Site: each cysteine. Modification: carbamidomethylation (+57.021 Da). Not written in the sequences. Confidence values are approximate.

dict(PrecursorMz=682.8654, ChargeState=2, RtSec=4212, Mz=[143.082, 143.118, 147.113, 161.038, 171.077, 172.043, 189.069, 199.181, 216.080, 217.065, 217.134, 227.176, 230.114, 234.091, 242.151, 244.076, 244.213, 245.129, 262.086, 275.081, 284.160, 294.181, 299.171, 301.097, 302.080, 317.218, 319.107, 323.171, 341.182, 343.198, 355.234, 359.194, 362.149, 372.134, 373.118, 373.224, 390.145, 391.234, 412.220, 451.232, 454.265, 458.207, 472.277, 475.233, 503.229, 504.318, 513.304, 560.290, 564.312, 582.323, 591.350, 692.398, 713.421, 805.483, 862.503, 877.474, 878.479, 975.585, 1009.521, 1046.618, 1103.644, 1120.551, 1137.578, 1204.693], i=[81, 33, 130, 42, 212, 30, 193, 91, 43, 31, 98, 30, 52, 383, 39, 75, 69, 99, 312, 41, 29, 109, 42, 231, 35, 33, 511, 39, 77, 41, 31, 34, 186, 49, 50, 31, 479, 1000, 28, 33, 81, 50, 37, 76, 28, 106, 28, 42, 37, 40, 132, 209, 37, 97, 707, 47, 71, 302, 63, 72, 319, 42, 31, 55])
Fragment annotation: 147.113 y1 | 294.181 y2 | 391.234 y3 | 504.318 y4 | 591.350 y5 | 692.398 y6 | 805.483 y7 | 862.503 y8 | 975.585 y9 | 1046.618 y10 | 1103.644 y11 | 1204.693 y12 | 262.086 b2 | 319.107 b3 | 390.145 b4 | 503.229 b5 | 373.224 y3-H2O | 244.076 b2-H2O | 301.097 b3-H2O | 372.134 b4-H2O | 234.091 a2 | 362.149 a4 | 475.233 a5 | 217.134 internal-PF-CO | 230.114 internal-TGA | 242.151 internal-GAI | 245.129 internal-PF | 299.171 internal-GAIG | 343.198 internal-TGAI | 355.234 internal-AIGI | 359.194 internal-GITS
Putative IDs:
#1 CTGAIGITSLPFK 99%
Elemental formula: C61H101N15O18S; Theoretical neutral mass: 1363.7170 Da; Error: -0.5 ppm; Bond coverage: 12 of 12; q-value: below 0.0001; Source protein: Uncharacterized protein (EHI_164800, C4M1X3); Protein's organism: Entamoeba histolytica; Order not fixed by the main ion series: none

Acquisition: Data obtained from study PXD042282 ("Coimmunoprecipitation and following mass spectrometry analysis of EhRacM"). The sample under study is from Entamoeba histolytica HM-1:IMSS. Conditions of this sample: strain: HM-1:IMSS; material: trophozoites; genotype: HA-EhRacM overexpression; treatment: DSP crosslinking; medium: BIS medium; extract: anti-HA co-immunoprecipitation eluate. The sample was digested using trypsin. The instrument was Orbitrap Fusion Lumos.